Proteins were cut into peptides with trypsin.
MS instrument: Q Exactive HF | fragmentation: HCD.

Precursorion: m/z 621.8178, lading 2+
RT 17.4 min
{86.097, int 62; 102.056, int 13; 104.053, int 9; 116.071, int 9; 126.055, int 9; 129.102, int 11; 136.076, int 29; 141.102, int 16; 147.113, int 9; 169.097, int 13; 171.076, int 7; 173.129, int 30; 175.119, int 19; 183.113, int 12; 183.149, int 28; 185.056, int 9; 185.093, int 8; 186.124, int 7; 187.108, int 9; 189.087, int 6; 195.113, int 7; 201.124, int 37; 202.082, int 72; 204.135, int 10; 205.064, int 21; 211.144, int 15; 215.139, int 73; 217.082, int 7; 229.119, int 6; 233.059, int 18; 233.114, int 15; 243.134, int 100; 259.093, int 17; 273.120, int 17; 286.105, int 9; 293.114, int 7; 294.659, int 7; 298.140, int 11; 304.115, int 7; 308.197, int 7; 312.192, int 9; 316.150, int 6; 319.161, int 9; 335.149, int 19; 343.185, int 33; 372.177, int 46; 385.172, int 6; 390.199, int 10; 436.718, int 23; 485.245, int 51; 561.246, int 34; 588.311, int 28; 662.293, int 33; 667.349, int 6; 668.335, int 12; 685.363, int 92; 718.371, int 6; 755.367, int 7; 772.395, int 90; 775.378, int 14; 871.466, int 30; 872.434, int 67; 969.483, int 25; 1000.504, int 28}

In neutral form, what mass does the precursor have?
The value is 1241.621 Da, the product of (m/z − 1.00728) and 2.

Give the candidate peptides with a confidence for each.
{"LEEVSPPASGTR": "very high, 99%"}

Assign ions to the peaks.
immonium L/I 86.097
immonium E 102.056
internal PA-CO 141.102
internal PA 169.097
y1 175.119
internal SP 185.093
internal VS 187.108
internal PP 195.113
internal EV-CO 201.124
a2 215.139
internal EV 229.119
b2 243.134
internal EE 259.093
y6 2+ 294.659
internal EVS-H2O 298.140
internal EVS 316.150
y7 2+ 343.185
b3 372.177
y6 588.311
y7-H2O 667.349
y7-NH3 668.335
y7 685.363
y8-NH3 755.367
y8 772.395
y9 871.466
y10 1000.504
Probable co-eluting peptide: SNAPPITPEC(cam)R/2 at m/z 621.30, with b2 202.082, b3 273.120, y2 335.149, y4 561.246, y5 662.293, y6 775.378, y7 872.434, y8 969.483